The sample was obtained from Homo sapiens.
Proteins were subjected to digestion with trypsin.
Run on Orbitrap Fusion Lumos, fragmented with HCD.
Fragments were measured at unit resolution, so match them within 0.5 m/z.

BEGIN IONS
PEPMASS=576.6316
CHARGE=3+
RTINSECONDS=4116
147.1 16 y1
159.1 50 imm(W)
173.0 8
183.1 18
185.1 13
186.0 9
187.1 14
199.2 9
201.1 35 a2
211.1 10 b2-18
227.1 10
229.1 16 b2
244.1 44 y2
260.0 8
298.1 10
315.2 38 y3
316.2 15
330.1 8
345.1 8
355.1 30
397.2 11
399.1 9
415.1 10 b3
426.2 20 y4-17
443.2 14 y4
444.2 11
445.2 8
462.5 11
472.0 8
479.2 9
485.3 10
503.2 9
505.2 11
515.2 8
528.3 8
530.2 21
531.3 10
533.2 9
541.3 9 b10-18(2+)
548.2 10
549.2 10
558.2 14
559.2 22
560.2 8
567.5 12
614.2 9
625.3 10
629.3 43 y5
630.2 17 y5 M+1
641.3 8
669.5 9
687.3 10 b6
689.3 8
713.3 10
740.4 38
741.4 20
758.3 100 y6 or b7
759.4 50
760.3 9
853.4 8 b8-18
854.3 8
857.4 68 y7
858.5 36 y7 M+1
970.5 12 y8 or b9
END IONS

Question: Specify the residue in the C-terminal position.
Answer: K (lysine).

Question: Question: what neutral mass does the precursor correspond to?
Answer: First m/z − 1.00728, then × 3: 1726.873 Da.

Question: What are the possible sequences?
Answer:
1) EVWGTNALVEWQAPK - secure, 99%

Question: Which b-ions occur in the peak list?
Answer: b2, b3 and b6.

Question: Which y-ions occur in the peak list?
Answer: y1, y2, y3, y4, y5 and y7.

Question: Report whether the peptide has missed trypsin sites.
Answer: None.

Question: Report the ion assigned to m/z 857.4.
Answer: The m/z 857.4 peak is y7, meaning the last 7 residues (VEWQAPK), charge 1+.